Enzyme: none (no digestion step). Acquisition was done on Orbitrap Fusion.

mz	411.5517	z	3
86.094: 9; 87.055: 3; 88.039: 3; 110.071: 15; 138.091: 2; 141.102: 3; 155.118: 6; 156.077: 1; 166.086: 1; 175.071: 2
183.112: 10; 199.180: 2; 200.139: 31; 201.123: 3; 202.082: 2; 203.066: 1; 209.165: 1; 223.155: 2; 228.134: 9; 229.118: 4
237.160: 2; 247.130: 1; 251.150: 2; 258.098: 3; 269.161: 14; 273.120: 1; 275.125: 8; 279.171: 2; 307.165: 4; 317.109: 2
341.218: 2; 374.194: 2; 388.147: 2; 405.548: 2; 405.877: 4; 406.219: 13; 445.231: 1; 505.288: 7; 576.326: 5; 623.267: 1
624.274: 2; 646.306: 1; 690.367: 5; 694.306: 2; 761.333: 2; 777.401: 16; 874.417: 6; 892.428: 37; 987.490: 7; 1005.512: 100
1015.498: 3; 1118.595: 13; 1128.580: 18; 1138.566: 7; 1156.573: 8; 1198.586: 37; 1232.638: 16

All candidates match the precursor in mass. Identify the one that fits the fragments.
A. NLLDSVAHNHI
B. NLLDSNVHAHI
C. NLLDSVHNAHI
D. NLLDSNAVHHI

Option D. How many b and y ions does each candidate match? 8 for A, 9 for B, 8 for C and 11 for D.

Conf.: almost certain
Explained peaks: 269.161 (y2), 406.219 (y3), 505.288 (y4), 576.326 (y5), 690.367 (y6), 777.401 (y7), 892.428 (y8), 1005.512 (y9), 1118.595 (y10), 228.134 (b2), 341.218 (b3), 251.150 (y2-H2O), 874.417 (y8-H2O), 87.055 (a1), 200.139 (a2), 405.548 (precursor-H2O^3), 405.877 (precursor-NH3^3), 1232.638 (precursor), 175.071 (int(DS-CO)), 201.123 (int(LD-CO)), 202.082 (int(SN)), 203.066 (int(DS)), 229.118 (int(LD)), 247.130 (int(HH-CO)), 273.120 (int(SNA)), 275.125 (int(HH)), 317.109 (int(DSN)), 374.194 (int(VHH)), 388.147 (int(DSNA)), 445.231 (int(AVHH)), 88.039 (imm(D)), 110.071 (imm(H))